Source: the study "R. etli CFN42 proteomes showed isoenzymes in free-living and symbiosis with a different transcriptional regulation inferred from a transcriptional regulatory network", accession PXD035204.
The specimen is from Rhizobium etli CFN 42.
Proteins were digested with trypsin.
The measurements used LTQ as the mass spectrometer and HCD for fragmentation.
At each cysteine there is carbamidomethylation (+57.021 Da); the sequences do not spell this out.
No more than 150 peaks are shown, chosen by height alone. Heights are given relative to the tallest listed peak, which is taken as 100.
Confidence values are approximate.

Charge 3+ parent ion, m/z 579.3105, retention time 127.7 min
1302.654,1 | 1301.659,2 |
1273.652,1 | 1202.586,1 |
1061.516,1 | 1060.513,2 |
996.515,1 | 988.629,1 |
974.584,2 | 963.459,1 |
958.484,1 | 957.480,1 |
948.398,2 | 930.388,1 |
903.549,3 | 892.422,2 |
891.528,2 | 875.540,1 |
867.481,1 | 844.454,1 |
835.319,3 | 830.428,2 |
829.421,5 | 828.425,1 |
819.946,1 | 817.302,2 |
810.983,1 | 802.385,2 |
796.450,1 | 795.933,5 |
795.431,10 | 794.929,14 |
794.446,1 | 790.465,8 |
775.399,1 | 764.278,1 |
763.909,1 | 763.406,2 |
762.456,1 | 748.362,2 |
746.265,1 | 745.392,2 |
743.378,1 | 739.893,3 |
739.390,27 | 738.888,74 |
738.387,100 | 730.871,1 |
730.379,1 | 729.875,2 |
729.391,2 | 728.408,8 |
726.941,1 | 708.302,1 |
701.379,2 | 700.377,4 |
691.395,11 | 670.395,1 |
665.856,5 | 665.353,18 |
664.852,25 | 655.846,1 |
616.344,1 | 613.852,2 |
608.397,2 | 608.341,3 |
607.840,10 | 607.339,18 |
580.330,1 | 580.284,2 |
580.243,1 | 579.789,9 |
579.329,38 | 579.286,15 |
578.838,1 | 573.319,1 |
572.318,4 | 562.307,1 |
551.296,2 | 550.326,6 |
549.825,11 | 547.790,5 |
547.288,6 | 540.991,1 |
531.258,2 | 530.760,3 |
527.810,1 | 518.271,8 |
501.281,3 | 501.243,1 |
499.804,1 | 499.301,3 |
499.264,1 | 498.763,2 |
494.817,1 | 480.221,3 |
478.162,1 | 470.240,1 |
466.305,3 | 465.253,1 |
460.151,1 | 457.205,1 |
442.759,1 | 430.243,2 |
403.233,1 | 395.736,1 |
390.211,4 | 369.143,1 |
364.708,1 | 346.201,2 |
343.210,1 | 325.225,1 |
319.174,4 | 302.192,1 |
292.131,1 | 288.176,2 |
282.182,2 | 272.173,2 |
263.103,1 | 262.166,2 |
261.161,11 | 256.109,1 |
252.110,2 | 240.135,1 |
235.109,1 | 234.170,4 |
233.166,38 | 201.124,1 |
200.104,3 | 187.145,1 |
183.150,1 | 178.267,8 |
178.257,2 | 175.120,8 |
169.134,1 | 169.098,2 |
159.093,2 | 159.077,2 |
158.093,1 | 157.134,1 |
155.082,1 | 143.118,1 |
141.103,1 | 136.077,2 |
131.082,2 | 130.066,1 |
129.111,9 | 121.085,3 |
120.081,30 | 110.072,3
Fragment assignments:
- immonium F, 120.081
- immonium F+i, 121.085
- AS-CO internal, 131.082
- PG internal, 155.082
- y1-NH3, 158.093
- AS internal, 159.077
- y1, 175.120
- GAA internal, 200.104
- a2, 233.166
- a2+i, 234.170
- FD-CO internal, 235.109
- b2, 261.161
- b2+i, 262.166
- FD internal, 263.103
- y8(2+), 364.708
- y9(2+), 442.759
- y10(2+), 499.301
- y10(2+)+i, 499.804
- y11(2+), 549.825
- y11(2+)+i, 550.326
- y12(2+), 607.339
- y12(2+)+i, 607.840
- y12(2+)+2i, 608.341
- y13-H2O(2+), 655.846
- y13(2+), 664.852
- y13(2+)+i, 665.353
- y13(2+)+2i, 665.856
- y8, 728.408
- y14-NH3(2+), 729.875
- y14-NH3(2+)+i, 730.379
- y14(2+), 738.387
- y14(2+)+i, 738.888
- y14(2+)+2i, 739.390
- y14(2+)+3i, 739.893
- y15(2+), 794.929
- y15(2+)+i, 795.431
- y15(2+)+2i, 795.933
- y9-NH3, 867.481
Candidate sequences: {"FLFDDTLRPGAASAVR": 0.99}
Modifications: none
Theoretical neutral mass: 1734.9053 Da
Share of listed intensity explained: 63%
Cleavages seen: 9 of 15
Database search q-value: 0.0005
Species: Rhizobium etli
Measured neutral mass: 1734.910 Da
Stretches of unproven order: P9-V15